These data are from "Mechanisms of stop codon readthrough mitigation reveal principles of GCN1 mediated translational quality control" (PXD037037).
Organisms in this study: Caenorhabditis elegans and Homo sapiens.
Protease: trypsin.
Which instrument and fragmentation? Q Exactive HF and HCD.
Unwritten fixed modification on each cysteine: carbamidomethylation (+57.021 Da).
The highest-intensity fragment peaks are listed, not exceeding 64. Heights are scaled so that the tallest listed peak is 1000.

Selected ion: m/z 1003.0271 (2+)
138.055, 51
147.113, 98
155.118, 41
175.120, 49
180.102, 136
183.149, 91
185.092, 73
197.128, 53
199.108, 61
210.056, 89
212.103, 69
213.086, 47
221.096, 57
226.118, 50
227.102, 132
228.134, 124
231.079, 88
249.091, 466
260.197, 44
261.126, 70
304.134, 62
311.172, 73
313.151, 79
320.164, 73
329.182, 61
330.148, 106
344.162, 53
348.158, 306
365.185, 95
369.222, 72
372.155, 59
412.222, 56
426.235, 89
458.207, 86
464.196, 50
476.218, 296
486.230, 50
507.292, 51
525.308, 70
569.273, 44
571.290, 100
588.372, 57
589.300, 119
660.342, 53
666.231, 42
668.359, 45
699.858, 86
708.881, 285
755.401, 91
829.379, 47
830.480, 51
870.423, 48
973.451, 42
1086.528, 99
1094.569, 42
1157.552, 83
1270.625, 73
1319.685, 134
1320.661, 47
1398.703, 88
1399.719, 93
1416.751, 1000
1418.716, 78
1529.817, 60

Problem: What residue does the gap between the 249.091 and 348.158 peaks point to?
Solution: For a gap of 99.067, the match is valine (V), with residue mass 99.068.

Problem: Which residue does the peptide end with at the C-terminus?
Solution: The residue is lysine (K).

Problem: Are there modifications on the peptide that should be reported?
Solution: Affirmative: oxidation on M1.

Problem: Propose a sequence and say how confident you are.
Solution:
  M(+15.99)TVQLPPQYTNQGSLALK (very strong)

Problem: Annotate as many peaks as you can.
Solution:
147.11  y1+
185.09  b2-CH4SO+
221.10  a2+
226.12  PQ internal
228.13  VQ internal
231.08  b2-H2O+
249.09  b2+
260.20  y2+
311.17  TVQ-H2O internal
320.16  a3+
329.18  TVQ internal
330.15  b3-H2O+
348.16  b3+
412.22  b4-CH4SO+
458.21  b4-H2O+
476.22  b4+
571.29  b5-H2O+
588.37  y6+
589.30  b5+
660.34  y12++
708.88  y13++
830.48  y8+
1094.57  y10+
1157.55  b10-H2O+
1319.69  y12+
1399.72  y13-NH3+
1416.75  y13+
1529.82  y14+

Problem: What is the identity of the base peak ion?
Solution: Ion: y13+. m/z: 1416.751. Corresponds to the last 13 residues (PPQYTNQGSLALK), charge 1+.

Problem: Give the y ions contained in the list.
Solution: y1, y2, y6, y8, y10, y12, y13 and y14.

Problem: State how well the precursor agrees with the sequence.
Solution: Compared with the calculated m/z (1003.0248), the error amounts to +2.3 ppm.